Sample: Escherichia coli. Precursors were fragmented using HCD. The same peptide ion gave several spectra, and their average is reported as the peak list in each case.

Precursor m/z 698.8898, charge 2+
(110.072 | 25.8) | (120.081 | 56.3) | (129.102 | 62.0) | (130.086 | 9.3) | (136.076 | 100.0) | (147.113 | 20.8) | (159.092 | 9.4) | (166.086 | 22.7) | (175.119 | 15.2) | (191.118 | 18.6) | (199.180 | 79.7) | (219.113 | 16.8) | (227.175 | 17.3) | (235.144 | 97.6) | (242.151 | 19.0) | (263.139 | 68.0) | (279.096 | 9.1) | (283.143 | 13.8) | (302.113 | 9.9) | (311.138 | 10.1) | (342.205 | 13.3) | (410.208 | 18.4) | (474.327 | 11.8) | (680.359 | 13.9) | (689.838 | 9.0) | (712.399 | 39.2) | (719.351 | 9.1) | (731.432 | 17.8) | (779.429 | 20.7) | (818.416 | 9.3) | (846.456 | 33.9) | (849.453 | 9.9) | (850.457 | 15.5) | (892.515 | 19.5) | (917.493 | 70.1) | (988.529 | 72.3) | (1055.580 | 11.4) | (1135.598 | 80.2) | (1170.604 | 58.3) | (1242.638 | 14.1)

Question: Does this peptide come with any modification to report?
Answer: Yes, namely deamidation on N3.

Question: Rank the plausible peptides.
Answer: LIN(deam)YLVEEFKK, probability 0.99

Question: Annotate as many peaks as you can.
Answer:
immonium Y	136.076
a2+	199.180
y1-H2O+	129.102
y9+	1170.604
immonium F	120.081
b7+	846.456
y1+	147.113
y6+	779.429
y7+	892.515
b2+	227.175
y5+	680.359
b3+	342.205
y8+	1055.580
y1-NH3+	130.086